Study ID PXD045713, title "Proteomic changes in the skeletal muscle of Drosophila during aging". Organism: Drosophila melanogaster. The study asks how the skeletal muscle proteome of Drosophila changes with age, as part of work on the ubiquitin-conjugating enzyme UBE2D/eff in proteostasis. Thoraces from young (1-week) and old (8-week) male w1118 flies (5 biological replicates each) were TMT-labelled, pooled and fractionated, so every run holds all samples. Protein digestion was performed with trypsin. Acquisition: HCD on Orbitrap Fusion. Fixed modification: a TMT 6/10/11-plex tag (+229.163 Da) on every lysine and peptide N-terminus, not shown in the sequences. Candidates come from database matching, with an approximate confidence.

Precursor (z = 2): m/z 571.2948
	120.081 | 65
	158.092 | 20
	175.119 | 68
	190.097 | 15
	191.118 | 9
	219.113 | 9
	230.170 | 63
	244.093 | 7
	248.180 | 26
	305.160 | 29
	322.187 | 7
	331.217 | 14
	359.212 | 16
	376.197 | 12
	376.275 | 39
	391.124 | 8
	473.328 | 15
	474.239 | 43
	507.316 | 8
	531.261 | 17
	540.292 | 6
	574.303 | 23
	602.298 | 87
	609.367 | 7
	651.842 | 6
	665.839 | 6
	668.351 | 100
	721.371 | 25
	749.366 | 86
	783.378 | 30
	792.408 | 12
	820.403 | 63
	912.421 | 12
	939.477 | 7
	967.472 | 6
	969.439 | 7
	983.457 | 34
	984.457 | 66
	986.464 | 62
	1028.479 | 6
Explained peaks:
y(6): 668.351
b(4): 602.298
b(5): 749.366
y(1): 175.119
imm F: 120.081
cleaved tag: 230.170
b(6): 820.403
b(2): 474.239
y(7): 783.378
y(2)-NH3: 305.160
a(5): 721.371
a(4): 574.303
y(1)-NH3: 158.092
b(3): 531.261
b(1): 359.212
a(1): 331.217
y(3)-NH3: 376.197
a(6): 792.408
int AF: 219.113
int AF-CO: 191.118
a(7): 939.477
int DGA: 244.093
y(2): 322.187
y(4): 540.292
b(7): 967.472
Proposed sequence: EDGAFAFR (0.99)
Modifications: only the fixed ones
Elemental formula: C49[13C]4H77N12[15N]O15
Calculated monoisotopic mass: 1140.5767 Da
Error: -1.4 ppm
Explained intensity: 72%
Bond coverage: 7 of 7
Protein match: Neurotactin (Nrt, P23654)
Protein positions: 375-382
Measured neutral mass: 1140.575 Da
Order not shown by the fragments: none